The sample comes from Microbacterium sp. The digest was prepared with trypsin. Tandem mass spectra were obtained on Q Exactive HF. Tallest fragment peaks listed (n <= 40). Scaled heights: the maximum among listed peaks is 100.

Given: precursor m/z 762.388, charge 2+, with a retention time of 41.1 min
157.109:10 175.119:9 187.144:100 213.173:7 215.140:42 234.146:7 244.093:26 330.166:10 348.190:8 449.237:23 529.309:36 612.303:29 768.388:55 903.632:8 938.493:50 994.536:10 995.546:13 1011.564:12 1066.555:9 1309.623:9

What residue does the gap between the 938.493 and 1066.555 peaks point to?
Measured gap 128.062 versus residue mass 128.059: a match to glutamine (Q).

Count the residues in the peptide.
It contains 14 residues.

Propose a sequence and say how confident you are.
1. TLDQQGIGVYTNSK - 0.99

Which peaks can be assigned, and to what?
234.146 is y2, 348.190 is y3, 449.237 is y4, 612.303 is y5, 768.388 is y7, 938.493 is y9, 1066.555 is y10, 1309.623 is y12, 215.140 is b2, 330.166 is b3, 187.144 is a2, 244.093 is internal DQ

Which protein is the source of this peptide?
Class E sortase (F6W70_16735, A0AAD3X1D4, Microbacterium maritypicum), residues 128 to 141 (not unique: other genes encoding it, 2).

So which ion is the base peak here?
The ion at m/z 187.144 is a2, corresponding to the first 2 residues (TL), charge 1+, minus CO.

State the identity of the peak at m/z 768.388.
The m/z 768.388 peak is y7, meaning the last 7 residues (GVYTNSK), charge 1+.